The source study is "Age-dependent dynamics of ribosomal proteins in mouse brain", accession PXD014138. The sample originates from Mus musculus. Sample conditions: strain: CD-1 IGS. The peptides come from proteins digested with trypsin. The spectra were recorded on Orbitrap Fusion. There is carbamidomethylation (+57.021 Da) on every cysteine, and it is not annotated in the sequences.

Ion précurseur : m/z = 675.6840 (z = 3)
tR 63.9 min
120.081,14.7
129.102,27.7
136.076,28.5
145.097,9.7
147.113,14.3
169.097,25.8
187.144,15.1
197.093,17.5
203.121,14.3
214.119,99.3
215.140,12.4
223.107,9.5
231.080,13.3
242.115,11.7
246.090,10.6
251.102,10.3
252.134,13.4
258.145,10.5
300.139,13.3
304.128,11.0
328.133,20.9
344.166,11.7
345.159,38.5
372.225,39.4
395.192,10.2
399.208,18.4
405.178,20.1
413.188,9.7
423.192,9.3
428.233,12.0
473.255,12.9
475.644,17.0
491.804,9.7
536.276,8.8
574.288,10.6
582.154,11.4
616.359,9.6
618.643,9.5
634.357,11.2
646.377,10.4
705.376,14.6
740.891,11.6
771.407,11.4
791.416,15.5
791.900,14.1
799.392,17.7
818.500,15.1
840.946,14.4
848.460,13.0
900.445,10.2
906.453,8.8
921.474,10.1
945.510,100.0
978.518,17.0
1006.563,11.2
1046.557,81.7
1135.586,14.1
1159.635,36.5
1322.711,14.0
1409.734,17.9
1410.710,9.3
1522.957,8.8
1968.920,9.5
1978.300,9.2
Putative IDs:
1. VNMVTASYITPAMKELEK 99%
Modified residues: none
Monoisotopic mass: 2024.0322 Da
Mass error: -1.0 ppm
Explained intensity: 61%
Bond coverage: 12 of 17
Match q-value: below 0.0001
Protein: Alpha-aminoadipic semialdehyde synthase, mitochondrial (Aass, Q99K67)
Precursor neutral mass: 2024.030 Da
What each peak is:
120.081,14.7 [unknown]
129.102,27.7 [y1-H2O]
136.076,28.5 [immonium Y]
145.097,9.7 [unknown]
147.113,14.3 [y1]
169.097,25.8 [PA internal]
187.144,15.1 [IT-CO internal]
197.093,17.5 [b2-NH3]
203.121,14.3 [unknown]
214.119,99.3 [b2]
215.140,12.4 [IT internal]
223.107,9.5 [SY-CO internal]
231.080,13.3 [unknown]
242.115,11.7 [unknown]
246.090,10.6 [NM internal]
251.102,10.3 [SY internal]
252.134,13.4 [unknown]
258.145,10.5 [y2-H2O]
300.139,13.3 [PAM internal]
304.128,11.0 [unknown]
328.133,20.9 [b3-NH3]
344.166,11.7 [unknown]
345.159,38.5 [b3]
372.225,39.4 [unknown]
395.192,10.2 [unknown]
399.208,18.4 [unknown]
405.178,20.1 [unknown]
413.188,9.7 [unknown]
423.192,9.3 [unknown]
428.233,12.0 [PAMK internal]
473.255,12.9 [y8²⁺]
475.644,17.0 [unknown]
491.804,9.7 [unknown]
536.276,8.8 [unknown]
574.288,10.6 [unknown]
582.154,11.4 [unknown]
616.359,9.6 [unknown]
618.643,9.5 [unknown]
634.357,11.2 [unknown]
646.377,10.4 [y5]
705.376,14.6 [y12²⁺]
740.891,11.6 [y13²⁺]
771.407,11.4 [unknown]
791.416,15.5 [y14²⁺]
791.900,14.1 [unknown]
799.392,17.7 [unknown]
818.500,15.1 [unknown]
840.946,14.4 [y15²⁺]
848.460,13.0 [y7]
900.445,10.2 [unknown]
906.453,8.8 [unknown]
921.474,10.1 [unknown]
945.510,100.0 [y8]
978.518,17.0 [unknown]
1006.563,11.2 [unknown]
1046.557,81.7 [y9]
1135.586,14.1 [unknown]
1159.635,36.5 [y10]
1322.711,14.0 [y11]
1409.734,17.9 [y12]
1410.710,9.3 [unknown]
1522.957,8.8 [unknown]
1968.920,9.5 [unknown]
1978.300,9.2 [unknown]